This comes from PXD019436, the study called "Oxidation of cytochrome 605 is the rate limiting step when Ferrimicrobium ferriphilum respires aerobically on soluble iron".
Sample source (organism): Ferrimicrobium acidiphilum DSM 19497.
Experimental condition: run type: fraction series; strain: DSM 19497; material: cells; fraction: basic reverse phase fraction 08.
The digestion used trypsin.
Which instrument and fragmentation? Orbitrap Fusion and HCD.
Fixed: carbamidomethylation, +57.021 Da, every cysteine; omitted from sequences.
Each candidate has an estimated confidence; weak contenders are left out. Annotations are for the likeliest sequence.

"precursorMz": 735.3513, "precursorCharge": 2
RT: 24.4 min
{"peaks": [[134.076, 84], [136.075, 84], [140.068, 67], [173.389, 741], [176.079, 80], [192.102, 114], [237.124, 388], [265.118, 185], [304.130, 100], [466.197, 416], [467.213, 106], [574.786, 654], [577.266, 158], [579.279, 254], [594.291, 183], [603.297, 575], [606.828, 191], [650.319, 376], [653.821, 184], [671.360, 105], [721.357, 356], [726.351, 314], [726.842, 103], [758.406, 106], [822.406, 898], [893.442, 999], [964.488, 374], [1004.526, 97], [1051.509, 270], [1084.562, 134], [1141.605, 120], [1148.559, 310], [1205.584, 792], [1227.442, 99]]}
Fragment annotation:
- 466.20: y(4)
- 579.28: y(5)
- 650.32: y(6)
- 721.36: y(7)
- 822.41: y(8)
- 893.44: y(9)
- 964.49: y(10)
- 1051.51: y(11)
- 1148.56: y(12)
- 574.79: y(12)++
- 1205.58: y(13)
- 603.30: y(13)++
- 653.82: y(14)++
- 265.12: b(2)
- 577.27: b(6)
- 758.41: y(8)-CH4SO
- 1084.56: y(12)-CH4SO
- 594.29: y(13)-H2O++
- 304.13: b(3)-H2O
- 237.12: a(2)
- 726.35: parent-H2O++
- 726.84: parent-NH3++
- 136.08: immonium Y
Possible peptides:
1. YTGPSAATAAIGM[+15.9949]DK	high, 99%
Modified residues: oxidation on M13
Elemental formula: C62H100N16O23S
Monoisotopic mass: 1468.6868 Da
Precursor error: +0.9 ppm
Backbone bonds with an ion: 11 of 14
Protein: D-alanine--D-alanine ligase (ddl, A0A0D8FRK4)
Position in protein: 125-139
Organism: Ferrimicrobium acidiphilum